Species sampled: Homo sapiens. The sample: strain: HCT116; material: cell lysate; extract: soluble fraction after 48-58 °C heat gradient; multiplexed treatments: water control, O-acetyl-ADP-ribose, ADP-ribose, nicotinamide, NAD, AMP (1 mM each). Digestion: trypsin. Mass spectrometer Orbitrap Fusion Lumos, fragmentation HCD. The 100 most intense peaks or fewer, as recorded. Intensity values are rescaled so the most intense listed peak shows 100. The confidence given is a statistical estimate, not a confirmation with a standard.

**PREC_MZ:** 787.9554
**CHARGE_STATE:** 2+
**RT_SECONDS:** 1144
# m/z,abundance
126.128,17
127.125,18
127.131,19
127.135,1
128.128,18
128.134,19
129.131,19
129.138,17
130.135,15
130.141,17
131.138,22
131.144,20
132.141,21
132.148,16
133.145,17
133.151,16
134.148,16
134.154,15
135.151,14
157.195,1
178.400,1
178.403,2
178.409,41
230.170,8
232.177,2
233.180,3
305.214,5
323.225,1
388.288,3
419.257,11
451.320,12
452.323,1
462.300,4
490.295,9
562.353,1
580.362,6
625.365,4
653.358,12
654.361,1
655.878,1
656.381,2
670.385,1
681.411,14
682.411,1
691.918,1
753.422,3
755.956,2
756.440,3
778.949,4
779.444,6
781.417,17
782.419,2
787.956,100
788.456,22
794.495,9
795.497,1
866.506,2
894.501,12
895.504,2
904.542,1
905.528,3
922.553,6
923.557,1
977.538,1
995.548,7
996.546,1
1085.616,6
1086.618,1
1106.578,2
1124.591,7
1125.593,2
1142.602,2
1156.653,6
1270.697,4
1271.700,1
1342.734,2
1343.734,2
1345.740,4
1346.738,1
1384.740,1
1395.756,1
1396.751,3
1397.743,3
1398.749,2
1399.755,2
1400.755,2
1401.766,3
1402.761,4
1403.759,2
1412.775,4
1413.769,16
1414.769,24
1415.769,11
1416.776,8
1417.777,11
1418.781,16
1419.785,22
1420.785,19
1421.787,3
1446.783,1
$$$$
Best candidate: [TMTpro]-NAYQLTEK[TMTpro]
Confidence in the match: firm
Modified residues: a TMTpro tag on the N-terminus and a TMTpro tag on K8
Molecular formula: C58[13C]14H117N13[15N]4O21
Calculated mass: 1573.8961 Da
Error: +0.1 ppm
Matched intensity: 72%
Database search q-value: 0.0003
Source protein: Centrosomal protein of 55 kDa (CEP55, Q53EZ4)
Location: 73-80
Organism: Homo sapiens
Observed mass: 1573.896 Da
Peak annotations: precursor++ at 787.96 | precursor++ isotope at 788.46 | reporter at 131.14 | reporter at 132.14 | reporter at 131.14 | reporter at 127.13 | reporter at 128.13 | reporter at 129.13 | reporter at 127.13 | reporter at 128.13 | reporter at 126.13 | reporter at 133.15 | reporter at 129.14 | reporter at 130.14 | b4 at 781.42 | reporter at 133.15 | reporter at 132.15 | reporter at 134.15 | reporter at 130.14 | reporter at 134.15 | reporter at 135.15 | y3 at 681.41 | y1 at 451.32 | b5 at 894.50 | b3 at 653.36 | b1 at 419.26 | y4 at 794.50 | b2 at 490.30 | b6 at 995.55 | b7 at 1124.59 | y2 at 580.36 | y6 at 1085.62 | y5 at 922.55 | precursor-NH3++ at 779.44 | y7 at 1156.65 | cleaved tag at 305.21 | precursor-H2O++ at 778.95 | a2 at 462.30 | a3 at 625.37 | y5-NH3 at 905.53 | a4 at 753.42 | b7 isotope at 1125.59 | b7-H2O at 1106.58 | a5 at 866.51 | b4 isotope at 782.42 | b5 isotope at 895.50 | b6-H2O at 977.54 | y5 isotope at 923.56 | y3 isotope at 682.41 | b6 isotope at 996.55 | y5-H2O at 904.54 | reporter at 127.14 | y6 isotope at 1086.62 | y2-H2O at 562.35 | y4 isotope at 795.50 | b3 isotope at 654.36 | y1 isotope at 452.32